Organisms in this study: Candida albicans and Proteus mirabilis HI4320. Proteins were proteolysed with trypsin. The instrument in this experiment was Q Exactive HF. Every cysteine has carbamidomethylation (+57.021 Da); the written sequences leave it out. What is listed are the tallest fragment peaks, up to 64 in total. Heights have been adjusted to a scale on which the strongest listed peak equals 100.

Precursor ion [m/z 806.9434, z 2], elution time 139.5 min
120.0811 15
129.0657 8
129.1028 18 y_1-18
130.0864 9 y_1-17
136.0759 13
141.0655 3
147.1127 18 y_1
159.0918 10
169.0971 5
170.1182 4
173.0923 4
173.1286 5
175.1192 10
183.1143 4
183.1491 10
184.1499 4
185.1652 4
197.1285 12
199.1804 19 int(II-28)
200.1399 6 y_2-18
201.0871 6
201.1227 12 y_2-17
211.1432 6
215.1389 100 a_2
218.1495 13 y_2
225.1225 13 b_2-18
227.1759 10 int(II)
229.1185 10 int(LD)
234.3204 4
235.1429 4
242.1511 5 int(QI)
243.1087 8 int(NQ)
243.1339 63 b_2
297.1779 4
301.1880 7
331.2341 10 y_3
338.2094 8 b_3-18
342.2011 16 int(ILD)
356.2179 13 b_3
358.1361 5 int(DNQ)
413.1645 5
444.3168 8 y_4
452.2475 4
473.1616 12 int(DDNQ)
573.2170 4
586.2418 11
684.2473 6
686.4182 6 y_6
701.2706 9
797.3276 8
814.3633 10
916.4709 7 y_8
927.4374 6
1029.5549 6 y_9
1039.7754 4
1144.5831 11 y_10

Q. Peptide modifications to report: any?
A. No, there is none to report.

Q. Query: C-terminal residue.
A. It is lysine (K).

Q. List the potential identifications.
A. EIILDLDDNQIIAK
Confidence in the match: 0.99

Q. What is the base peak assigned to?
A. m/z: 215.1389 | Ion: a_2 | Description: the first 2 residues (EI), charge 1+, minus CO

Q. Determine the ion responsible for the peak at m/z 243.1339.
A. The identity of the m/z 243.1339 peak is b_2: the first 2 residues (EI), charge 1+.

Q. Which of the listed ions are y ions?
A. y1, y2, y3, y4, y6, y8, y9 and y10.

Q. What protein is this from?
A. Chaperone protein ClpB (clpB, B4EUX6, Proteus mirabilis), residues 843 to 856.